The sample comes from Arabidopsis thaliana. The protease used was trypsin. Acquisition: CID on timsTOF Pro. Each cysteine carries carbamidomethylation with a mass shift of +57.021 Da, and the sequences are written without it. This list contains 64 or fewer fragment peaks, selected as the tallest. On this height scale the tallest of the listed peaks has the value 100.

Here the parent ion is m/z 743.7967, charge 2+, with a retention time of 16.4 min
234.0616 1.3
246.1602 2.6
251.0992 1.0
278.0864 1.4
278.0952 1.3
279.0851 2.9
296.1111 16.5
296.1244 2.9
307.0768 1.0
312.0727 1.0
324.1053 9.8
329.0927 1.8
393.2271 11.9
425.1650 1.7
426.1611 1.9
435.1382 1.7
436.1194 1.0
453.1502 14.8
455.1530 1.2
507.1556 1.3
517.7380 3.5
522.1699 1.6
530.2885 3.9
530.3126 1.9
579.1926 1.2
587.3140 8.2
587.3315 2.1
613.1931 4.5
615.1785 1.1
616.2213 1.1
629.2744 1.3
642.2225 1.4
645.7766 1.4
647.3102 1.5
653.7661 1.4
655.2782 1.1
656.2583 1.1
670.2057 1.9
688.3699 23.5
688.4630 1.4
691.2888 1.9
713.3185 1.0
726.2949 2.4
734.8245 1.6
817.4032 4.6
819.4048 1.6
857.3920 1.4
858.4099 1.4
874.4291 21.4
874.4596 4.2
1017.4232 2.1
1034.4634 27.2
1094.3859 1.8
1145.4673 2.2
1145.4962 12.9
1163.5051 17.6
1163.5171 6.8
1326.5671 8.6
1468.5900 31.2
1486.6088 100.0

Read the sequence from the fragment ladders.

Precursor: m/z 743.7967; charge: 2+; neutral mass: 1485.579 Da.

From the C-terminus, the y series, with water plus one proton (19.018) as its origin:
y2 246.1602: +227.1424 = a mass that would fit A + R, or L/I + N, or Q + V
y3 393.2271: +147.0669 = F
y4 530.2885: +137.0614 = H
y5 587.3140: +57.0255 = G
y6 688.3699: +101.0559 = T
y7 817.4032: +129.0333 = E
y8 874.4291: +57.0259 = G
y9 1034.4634: +160.0343 = C(+57.02)
y10 1163.5051: +129.0417 = E
y11 1326.5671: +163.0620 = Y
Spacing between the final y ion and MH+: 160.02 = C(+57.02)

The b series is read from the N-terminus and starts from a proton (1.007):
b2 324.1053: +323.0980 = a mass that would fit C(+57.02) + Y
b3 453.1502: +129.0449 = E
b5 670.2057: +217.0555 = a mass that would fit C(+57.02) + G
b ion 1094.3859: +424.1802 = an unassigned stretch
The gap from the last b ion to the whole peptide (MH+, less water) is 374.19, which corresponds to an unassigned stretch

Together the steps give CYECGETGHF[227.1424 Da], with each open stretch written as its mass.

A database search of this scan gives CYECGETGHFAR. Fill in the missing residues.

AR weighs 227.138, for the gap of 227.1424.
Calculated mass 1485.577 Da; observed 1485.579 Da.

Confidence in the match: 99%
Peaks accounted for:
y2: 246.1602
y3: 393.2271
y4: 530.2885
y5: 587.3140
y6: 688.3699
y7: 817.4032
y8: 874.4291
y9: 1034.4634
y9^2+: 517.7380
y10: 1163.5051
y11: 1326.5671
b2: 324.1053
b3: 453.1502
b5: 670.2057
b9: 1094.3859
y10-18: 1145.4962
y11-17^2+: 655.2782
b3-18: 435.1382
a2: 296.1111
p: 1486.6088